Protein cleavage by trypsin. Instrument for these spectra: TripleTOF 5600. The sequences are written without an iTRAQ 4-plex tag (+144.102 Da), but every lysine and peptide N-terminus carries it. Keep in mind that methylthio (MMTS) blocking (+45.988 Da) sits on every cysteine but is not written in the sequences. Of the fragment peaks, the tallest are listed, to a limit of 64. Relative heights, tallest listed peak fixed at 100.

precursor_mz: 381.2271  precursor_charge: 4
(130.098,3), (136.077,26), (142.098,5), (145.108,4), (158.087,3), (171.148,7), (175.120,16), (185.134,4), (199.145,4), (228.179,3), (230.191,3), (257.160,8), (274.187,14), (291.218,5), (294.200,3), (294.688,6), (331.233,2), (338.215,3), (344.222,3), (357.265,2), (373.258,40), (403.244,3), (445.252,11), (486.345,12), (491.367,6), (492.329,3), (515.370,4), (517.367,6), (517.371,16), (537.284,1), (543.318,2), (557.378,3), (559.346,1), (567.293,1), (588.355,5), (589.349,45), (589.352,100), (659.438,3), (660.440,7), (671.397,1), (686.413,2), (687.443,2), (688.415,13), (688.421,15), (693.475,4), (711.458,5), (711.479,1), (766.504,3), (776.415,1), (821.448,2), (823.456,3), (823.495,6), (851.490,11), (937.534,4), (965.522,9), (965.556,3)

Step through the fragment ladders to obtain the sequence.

The neutral mass is 1520.879 Da for the 4+ precursor at m/z 381.2271.

From the C-terminus, the y series, with water plus one proton (19.018) as its origin:
y1 175.120: +156.102 = R
y2 274.187: +99.067 = V
y3 373.258: +99.071 = V
y4 486.345: +113.087 = L/I
y5 557.378: +71.033 = A
Intact peptide (MH+) less the final y ion: 964.51 = a gap, left open

With a proton (1.007) as the starting point, the b ladder from the N-terminus reads:
b(n) 589.352: +588.345 = a gap, left open
b(n) 688.421: +99.069 = V
b(n) 851.490: +163.069 = Y
b(n) 965.522: +114.032 = N

Partial sequence: {588.345}VYNALVVR. L stands for leucine or isoleucine, which have the same mass.

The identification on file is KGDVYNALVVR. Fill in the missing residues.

588.345 Da is (itraq4)-K(itraq4)GD, whose residues add up to 588.347.
Its calculated mass is 1520.892 Da, and the precursor gives 1520.879.

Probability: 0.99
Fragment matches: 175.120 [y1 +R]; 274.187 [y2 +V]; 373.258 [y3 +V]; 486.345 [y4 +L]; 557.378 [y5 +A]; 589.352 [b3 +KGD]; 688.421 [b4 +V]; 851.490 [b5 +Y]; 965.522 [b6 +N]; 257.160 [y2-NH3]; 671.397 [b4-NH3]; 823.495 [a5]; 937.534 [a6]; 171.148 [int VV-CO]; 199.145 [int VV]; 136.077 [imm Y]; 145.108 [intact tag]